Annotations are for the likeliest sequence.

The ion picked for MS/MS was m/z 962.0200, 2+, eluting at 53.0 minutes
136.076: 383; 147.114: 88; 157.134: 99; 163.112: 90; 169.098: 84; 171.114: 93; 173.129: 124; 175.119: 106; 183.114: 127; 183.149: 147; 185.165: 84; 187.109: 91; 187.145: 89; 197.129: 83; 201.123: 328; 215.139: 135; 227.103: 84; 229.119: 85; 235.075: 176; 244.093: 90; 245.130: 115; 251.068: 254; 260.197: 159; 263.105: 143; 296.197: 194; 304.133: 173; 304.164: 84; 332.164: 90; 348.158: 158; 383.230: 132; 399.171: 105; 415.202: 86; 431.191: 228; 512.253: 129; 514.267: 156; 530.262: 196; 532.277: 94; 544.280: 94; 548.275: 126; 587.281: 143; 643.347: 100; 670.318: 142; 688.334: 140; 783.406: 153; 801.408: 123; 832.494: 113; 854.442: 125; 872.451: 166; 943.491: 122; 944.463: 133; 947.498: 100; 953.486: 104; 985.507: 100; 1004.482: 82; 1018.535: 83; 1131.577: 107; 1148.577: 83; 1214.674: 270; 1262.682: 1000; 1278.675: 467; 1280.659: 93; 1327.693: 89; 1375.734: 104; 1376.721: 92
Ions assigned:
ion	m/z
y2	260.197
y8	832.494
y12	1262.682
b2	201.123
b5	548.275
b11	1148.577
b2-H2O	183.114
b3-H2O	296.197
b4-H2O	383.230
b5-H2O	530.262
b6-H2O	643.347
a2	173.129
internal ADG	244.093
internal ISM(+15.99)	348.158
internal PFAD	431.191
internal PFADGV	587.281
Likeliest peptide: VTISM(+15.99)IPFADGVTIAMKL
Estimated probability: 0.90
Next best: n/a
Elemental formula: C87H147N19O25S2
Calculated mass: 1922.0257 Da
Precursor mass error: -0.1 ppm
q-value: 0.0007
Residues the ladder does not order: V1-T2, I3-M5, P7-D10, V12-M16, K17-L18

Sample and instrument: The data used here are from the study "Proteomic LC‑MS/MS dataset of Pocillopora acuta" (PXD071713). The material is from Pocillopora acuta. The sample: material: whole larvae (pool of 10); time: planula larva. Protein digestion was performed with trypsin. The spectra come from Q Exactive HF, and fragmentation was by HCD.